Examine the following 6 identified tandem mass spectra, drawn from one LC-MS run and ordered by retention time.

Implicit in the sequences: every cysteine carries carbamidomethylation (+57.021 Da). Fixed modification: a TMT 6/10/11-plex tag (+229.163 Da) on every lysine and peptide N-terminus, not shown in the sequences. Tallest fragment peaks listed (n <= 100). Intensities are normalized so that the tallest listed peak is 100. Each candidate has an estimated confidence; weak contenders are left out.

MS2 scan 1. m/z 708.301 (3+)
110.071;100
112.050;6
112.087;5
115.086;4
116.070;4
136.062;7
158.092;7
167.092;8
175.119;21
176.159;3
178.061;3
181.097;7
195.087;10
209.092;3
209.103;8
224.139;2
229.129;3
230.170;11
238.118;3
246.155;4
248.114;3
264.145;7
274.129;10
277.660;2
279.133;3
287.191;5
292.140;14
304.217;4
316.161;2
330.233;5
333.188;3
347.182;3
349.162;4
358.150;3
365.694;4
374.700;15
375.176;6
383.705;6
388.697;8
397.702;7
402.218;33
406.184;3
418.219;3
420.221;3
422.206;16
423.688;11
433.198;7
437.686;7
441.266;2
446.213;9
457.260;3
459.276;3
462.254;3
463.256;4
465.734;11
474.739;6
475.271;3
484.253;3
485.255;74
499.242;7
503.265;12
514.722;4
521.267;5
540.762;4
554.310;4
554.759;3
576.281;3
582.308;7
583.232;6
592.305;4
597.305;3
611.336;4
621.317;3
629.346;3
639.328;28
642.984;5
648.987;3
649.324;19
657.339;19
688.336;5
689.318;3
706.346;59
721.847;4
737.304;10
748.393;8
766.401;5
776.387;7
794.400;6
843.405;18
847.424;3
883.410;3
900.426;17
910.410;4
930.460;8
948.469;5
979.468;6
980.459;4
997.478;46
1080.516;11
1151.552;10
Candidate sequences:
1) GDT[Phospho]PGHAT[Phospho]PGHGGATSSAR, 0.99
Peak labels: [(175.119, "y1"), (246.155, "y2"), (333.188, "y3"), (420.221, "y4"), (521.267, "y5"), (592.305, "y6"), (649.324, "y7"), (706.346, "y8"), (843.405, "y9"), (422.206, "y9²⁺"), (900.426, "y10"), (997.478, "y11"), (499.242, "y11²⁺"), (287.191, "b1"), (402.218, "b2"), (583.232, "b3"), (737.304, "b5"), (437.686, "b6²⁺"), (158.092, "y1-NH3"), (229.129, "y2-NH3"), (316.161, "y3-NH3"), (688.336, "y8-H2O"), (689.318, "y8-NH3"), (979.468, "y11-H2O"), (980.459, "y11-NH3"), (1080.516, "y12-H3PO4"), (540.762, "y12-H3PO4²⁺"), (1151.552, "y13-H3PO4"), (576.281, "y13-H3PO4²⁺"), (721.847, "y16-H3PO4²⁺"), (485.255, "b3-H3PO4"), (582.308, "b4-H3PO4"), (639.328, "b5-H3PO4"), (776.387, "b6-H3PO4"), (388.697, "b6-H3PO4²⁺"), (847.424, "b7-H3PO4"), (514.722, "b8-H3PO4²⁺"), (167.092, "internal-GH-CO"), (195.087, "internal-GH"), (209.103, "internal-HA"), (292.140, "internal-PGH"), (349.162, "internal-PGHG"), (406.184, "internal-PGHGG"), (110.071, "H immonium"), (112.087, "R-NH3 immonium"), (230.170, "intact tag")]

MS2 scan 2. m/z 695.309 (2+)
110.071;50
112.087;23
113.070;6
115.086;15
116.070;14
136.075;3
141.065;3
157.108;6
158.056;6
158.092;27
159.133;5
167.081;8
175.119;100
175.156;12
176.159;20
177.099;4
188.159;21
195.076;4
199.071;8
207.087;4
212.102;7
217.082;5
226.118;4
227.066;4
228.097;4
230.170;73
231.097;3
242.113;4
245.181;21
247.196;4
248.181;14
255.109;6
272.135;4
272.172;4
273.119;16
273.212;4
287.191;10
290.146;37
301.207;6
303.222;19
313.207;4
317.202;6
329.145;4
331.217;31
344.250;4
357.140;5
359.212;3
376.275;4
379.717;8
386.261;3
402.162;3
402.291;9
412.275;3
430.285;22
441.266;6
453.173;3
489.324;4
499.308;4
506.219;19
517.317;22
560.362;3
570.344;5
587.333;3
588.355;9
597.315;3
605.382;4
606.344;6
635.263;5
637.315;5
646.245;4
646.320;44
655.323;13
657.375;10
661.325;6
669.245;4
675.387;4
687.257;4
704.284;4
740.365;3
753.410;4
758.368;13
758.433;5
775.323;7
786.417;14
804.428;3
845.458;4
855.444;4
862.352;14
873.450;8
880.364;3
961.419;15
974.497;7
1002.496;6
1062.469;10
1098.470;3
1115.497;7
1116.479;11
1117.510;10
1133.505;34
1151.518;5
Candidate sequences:
1) TVSAS[Phospho]ESEDR, 0.98
Peak labels: [(175.119, "y1"), (290.146, "y2"), (506.219, "y4"), (635.263, "y5"), (331.217, "b1"), (430.285, "b2"), (517.317, "b3"), (588.355, "b4"), (157.108, "y1-H2O"), (158.092, "y1-NH3"), (272.135, "y2-H2O"), (273.119, "y2-NH3"), (402.162, "y3-NH3"), (704.284, "y6-H3PO4"), (775.323, "y7-H3PO4"), (862.352, "y8-H3PO4"), (961.419, "y9-H3PO4"), (412.275, "b2-H2O"), (499.308, "b3-H2O"), (570.344, "b4-H2O"), (657.375, "b5-H3PO4"), (786.417, "b6-H3PO4"), (873.450, "b7-H3PO4"), (1002.496, "b8-H3PO4"), (1117.510, "b9-H3PO4"), (303.222, "a1"), (402.291, "a2"), (489.324, "a3"), (560.362, "a4"), (646.320, "p-H3PO4²⁺"), (199.071, "internal-ES-H2O"), (217.082, "internal-ES"), (112.087, "R-NH3 immonium"), (230.170, "intact tag")]

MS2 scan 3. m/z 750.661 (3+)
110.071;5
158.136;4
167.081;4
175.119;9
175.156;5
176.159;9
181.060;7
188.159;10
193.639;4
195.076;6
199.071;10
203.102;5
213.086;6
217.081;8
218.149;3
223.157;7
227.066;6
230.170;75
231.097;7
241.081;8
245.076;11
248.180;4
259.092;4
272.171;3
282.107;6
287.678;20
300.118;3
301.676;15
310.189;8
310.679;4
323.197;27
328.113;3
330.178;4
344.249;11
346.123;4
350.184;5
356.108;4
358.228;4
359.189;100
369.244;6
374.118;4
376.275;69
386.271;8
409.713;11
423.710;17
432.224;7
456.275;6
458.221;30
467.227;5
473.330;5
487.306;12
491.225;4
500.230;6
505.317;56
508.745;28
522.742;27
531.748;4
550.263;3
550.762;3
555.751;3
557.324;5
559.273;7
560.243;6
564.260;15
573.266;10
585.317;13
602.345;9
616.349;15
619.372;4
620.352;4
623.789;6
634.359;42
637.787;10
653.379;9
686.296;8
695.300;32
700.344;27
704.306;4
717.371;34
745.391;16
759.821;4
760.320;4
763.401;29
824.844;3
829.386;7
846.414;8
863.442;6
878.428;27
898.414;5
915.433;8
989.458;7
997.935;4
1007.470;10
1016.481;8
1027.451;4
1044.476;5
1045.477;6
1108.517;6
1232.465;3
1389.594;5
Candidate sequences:
1) RSEDES[Phospho]ETEDEEEK, 0.98
Peak labels: [(376.275, "y1"), (505.317, "y2"), (634.359, "y3"), (763.401, "y4"), (878.428, "y5"), (1007.470, "y6"), (1108.517, "y7"), (386.271, "b1"), (193.639, "b1²⁺"), (602.345, "b3"), (301.676, "b3²⁺"), (717.371, "b4"), (359.189, "b4²⁺"), (846.414, "b5"), (423.710, "b5²⁺"), (487.306, "y2-H2O"), (616.349, "y3-H2O"), (745.391, "y4-H2O"), (989.458, "y6-H2O"), (456.275, "b2-NH3"), (585.317, "b3-NH3"), (700.344, "b4-NH3"), (350.184, "b4-H2O²⁺"), (829.386, "b5-NH3"), (915.433, "b6-H3PO4"), (458.221, "b6-H3PO4²⁺"), (1044.476, "b7-H3PO4"), (522.742, "b7-H3PO4²⁺"), (573.266, "b8-H3PO4²⁺"), (637.787, "b9-H3PO4²⁺"), (1389.594, "b10-H3PO4"), (695.300, "b10-H3PO4²⁺"), (759.821, "b11-H3PO4²⁺"), (199.071, "internal-SE-H2O"), (203.102, "internal-ET-CO"), (213.086, "internal-ET-H2O"), (217.081, "internal-SE"), (227.066, "internal-ED-H2O"), (231.097, "internal-ET"), (241.081, "internal-EE-H2O"), (245.076, "internal-ED"), (259.092, "internal-EE"), (328.113, "internal-TED-H2O"), (346.123, "internal-TED"), (356.108, "internal-EDE-H2O"), (374.118, "internal-EDE"), (230.170, "intact tag"), (760.320, "b11-H3PO4²⁺ iso1"), (1045.477, "b7-H3PO4 iso1")]

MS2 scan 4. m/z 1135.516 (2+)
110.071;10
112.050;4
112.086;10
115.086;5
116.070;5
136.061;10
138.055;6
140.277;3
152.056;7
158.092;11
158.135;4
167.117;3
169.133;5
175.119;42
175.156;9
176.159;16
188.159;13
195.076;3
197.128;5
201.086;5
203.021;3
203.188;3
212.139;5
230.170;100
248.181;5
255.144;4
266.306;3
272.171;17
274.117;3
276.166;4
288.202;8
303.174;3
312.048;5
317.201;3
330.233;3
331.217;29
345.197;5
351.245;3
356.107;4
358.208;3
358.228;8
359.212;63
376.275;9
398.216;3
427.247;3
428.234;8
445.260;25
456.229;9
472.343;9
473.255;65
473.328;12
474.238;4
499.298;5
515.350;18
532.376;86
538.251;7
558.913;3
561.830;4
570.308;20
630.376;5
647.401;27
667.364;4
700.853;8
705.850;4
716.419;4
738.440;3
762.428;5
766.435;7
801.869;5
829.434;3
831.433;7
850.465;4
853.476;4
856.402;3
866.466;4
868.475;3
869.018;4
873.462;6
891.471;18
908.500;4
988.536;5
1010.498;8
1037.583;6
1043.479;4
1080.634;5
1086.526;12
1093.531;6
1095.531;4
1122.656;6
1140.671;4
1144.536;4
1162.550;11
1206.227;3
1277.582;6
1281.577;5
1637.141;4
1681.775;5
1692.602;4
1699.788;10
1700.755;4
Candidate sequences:
1) ENPPVEDS[Phospho]SDEDDKR, 0.95
Peak labels: [(175.119, "y1"), (532.376, "y2"), (647.401, "y3"), (762.428, "y4"), (891.471, "y5"), (1093.531, "y7"), (359.212, "b1"), (473.255, "b2"), (570.308, "b3"), (667.364, "b4"), (766.435, "b5"), (1010.498, "b7"), (158.092, "y1-NH3"), (515.350, "y2-NH3"), (630.376, "y3-NH3"), (873.462, "y5-H2O"), (1162.550, "y8-H3PO4"), (1277.582, "y9-H3PO4"), (801.869, "y12-H3PO4²⁺"), (1699.788, "y13-H3PO4"), (456.229, "b2-NH3"), (1281.577, "b10-H3PO4"), (331.217, "a1"), (445.260, "a2"), (1086.526, "p-H3PO4²⁺"), (169.133, "internal-PV-CO"), (197.128, "internal-PV"), (538.251, "internal-PPVED"), (112.086, "R-NH3 immonium"), (230.170, "intact tag")]

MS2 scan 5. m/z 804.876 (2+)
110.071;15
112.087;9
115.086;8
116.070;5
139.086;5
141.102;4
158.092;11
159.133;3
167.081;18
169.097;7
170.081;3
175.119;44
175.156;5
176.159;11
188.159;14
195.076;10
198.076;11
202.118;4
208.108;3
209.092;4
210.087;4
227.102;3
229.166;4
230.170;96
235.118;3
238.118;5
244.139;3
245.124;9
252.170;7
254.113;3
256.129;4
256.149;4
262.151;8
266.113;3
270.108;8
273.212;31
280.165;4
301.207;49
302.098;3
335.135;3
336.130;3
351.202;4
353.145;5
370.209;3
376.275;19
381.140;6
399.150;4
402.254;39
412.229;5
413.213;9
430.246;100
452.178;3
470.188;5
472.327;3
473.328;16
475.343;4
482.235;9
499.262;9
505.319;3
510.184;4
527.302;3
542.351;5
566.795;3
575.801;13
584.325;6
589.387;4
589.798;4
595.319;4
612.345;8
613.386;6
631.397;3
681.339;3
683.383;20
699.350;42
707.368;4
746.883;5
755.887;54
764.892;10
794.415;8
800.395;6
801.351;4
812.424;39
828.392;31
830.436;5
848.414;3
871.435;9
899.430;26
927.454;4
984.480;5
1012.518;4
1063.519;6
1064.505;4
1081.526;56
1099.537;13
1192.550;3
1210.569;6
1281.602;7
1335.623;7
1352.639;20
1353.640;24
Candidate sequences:
1) AEPGDEALS[Phospho]PASR, 0.99
Peak labels: [(175.119, "y1"), (262.151, "y2"), (301.207, "b1"), (430.246, "b2"), (527.302, "b3"), (584.325, "b4"), (699.350, "b5"), (828.392, "b6"), (899.430, "b7"), (1012.518, "b8"), (158.092, "y1-NH3"), (244.139, "y2-H2O"), (245.124, "y2-NH3"), (412.229, "y4-H2O"), (413.213, "y4-NH3"), (499.262, "y5-H3PO4"), (612.345, "y6-H3PO4"), (683.383, "y7-H3PO4"), (812.424, "y8-H3PO4"), (927.454, "y9-H3PO4"), (984.480, "y10-H3PO4"), (1210.569, "y12-H3PO4"), (681.339, "b5-H2O"), (1081.526, "b9-H3PO4"), (273.212, "a1"), (402.254, "a2"), (800.395, "a6"), (871.435, "a7"), (755.887, "p-H3PO4²⁺"), (141.102, "internal-PA-CO"), (169.097, "internal-PA"), (209.092, "internal-EP-H2O"), (227.102, "internal-EP"), (238.118, "internal-PAS-H2O"), (256.129, "internal-PAS"), (270.108, "internal-PGD"), (302.098, "internal-GDE"), (399.150, "internal-EPGD"), (470.188, "internal-PGDEA"), (112.087, "R-NH3 immonium"), (230.170, "intact tag")]

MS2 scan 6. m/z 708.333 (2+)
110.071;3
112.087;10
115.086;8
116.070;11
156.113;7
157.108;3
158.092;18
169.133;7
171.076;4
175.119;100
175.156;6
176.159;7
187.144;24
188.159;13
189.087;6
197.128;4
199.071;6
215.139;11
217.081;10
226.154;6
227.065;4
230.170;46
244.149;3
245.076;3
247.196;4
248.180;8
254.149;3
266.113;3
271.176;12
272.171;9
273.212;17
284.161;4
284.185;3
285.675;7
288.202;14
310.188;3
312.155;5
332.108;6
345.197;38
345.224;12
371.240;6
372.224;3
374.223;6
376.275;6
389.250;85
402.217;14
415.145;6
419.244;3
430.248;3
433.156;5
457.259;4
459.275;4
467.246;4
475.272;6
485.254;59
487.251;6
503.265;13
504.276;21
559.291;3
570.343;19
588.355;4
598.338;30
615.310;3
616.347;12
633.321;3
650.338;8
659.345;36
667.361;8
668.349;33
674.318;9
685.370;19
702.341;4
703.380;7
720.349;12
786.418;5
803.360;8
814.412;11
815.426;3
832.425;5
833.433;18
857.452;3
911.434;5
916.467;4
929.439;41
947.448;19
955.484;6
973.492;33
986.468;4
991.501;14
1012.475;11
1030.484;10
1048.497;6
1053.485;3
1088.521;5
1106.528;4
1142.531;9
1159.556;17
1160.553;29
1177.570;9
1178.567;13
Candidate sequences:
1) DGT[Phospho]ISEDTIR, 0.90
2) DGTIS[Phospho]EDTIR, 0.05
The doubt is over which residue is modified.
Peak labels (first sequence): [(175.119, "y1"), (288.202, "y2"), (389.250, "y3"), (504.276, "y4"), (633.321, "y5"), (720.349, "y6"), (833.433, "y7"), (345.197, "b1"), (402.217, "b2"), (157.108, "y1-H2O"), (158.092, "y1-NH3"), (271.176, "y2-NH3"), (371.240, "y3-H2O"), (372.224, "y3-NH3"), (487.251, "y4-NH3"), (615.310, "y5-H2O"), (702.341, "y6-H2O"), (815.426, "y7-H2O"), (916.467, "y8-H3PO4"), (973.492, "y9-H3PO4"), (485.254, "b3-H3PO4"), (598.338, "b4-H3PO4"), (685.370, "b5-H3PO4"), (814.412, "b6-H3PO4"), (929.439, "b7-H3PO4"), (1030.484, "b8-H3PO4"), (374.223, "a2"), (659.345, "p-H3PO4²⁺"), (187.144, "internal-TI-CO"), (189.087, "internal-SE-CO"), (197.128, "internal-TI-H2O"), (199.071, "internal-SE-H2O"), (215.139, "internal-TI"), (217.081, "internal-SE"), (227.065, "internal-ED-H2O"), (245.076, "internal-ED"), (332.108, "internal-SED"), (433.156, "internal-SEDT"), (112.087, "R-NH3 immonium"), (230.170, "intact tag")]

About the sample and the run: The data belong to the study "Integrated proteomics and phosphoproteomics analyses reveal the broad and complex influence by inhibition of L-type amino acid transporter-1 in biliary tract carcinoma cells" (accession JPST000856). The sample derives from Homo sapiens. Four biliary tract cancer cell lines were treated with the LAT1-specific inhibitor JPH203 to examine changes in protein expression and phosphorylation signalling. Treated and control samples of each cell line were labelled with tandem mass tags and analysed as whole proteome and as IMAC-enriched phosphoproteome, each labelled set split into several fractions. Experimental condition: strain: KKU-100; material: biliary tract cancer cells; extract: IMAC phosphopeptide enrichment. Proteins were subjected to digestion with trypsin. What were the spectra measured on? Q Exactive.